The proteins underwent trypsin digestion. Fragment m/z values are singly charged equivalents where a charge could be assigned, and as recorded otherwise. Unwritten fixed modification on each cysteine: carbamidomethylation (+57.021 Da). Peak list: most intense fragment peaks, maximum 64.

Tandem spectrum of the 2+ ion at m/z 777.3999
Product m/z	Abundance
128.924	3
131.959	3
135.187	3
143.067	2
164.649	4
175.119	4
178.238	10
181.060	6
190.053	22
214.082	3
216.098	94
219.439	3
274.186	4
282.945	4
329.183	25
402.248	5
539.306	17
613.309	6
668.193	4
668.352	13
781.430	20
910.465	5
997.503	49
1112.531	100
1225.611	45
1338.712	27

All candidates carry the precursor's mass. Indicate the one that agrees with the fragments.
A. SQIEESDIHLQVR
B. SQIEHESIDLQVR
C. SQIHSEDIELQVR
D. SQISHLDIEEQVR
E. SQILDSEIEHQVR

E. Counting the matched b and y ions gives 8 for A, 8 for B, 8 for C, 8 for D and 14 for E.

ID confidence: near certain, 99%
Marked peaks: y1 at 175.119 | y2 at 274.186 | y3 at 402.248 | y4 at 539.306 | y5 at 668.352 | y6 at 781.430 | y7 at 910.465 | y8 at 997.503 | y9 at 1112.531 | y10 at 1225.611 | y10(2+) at 613.309 | y11 at 1338.712 | b2 at 216.098 | b3 at 329.183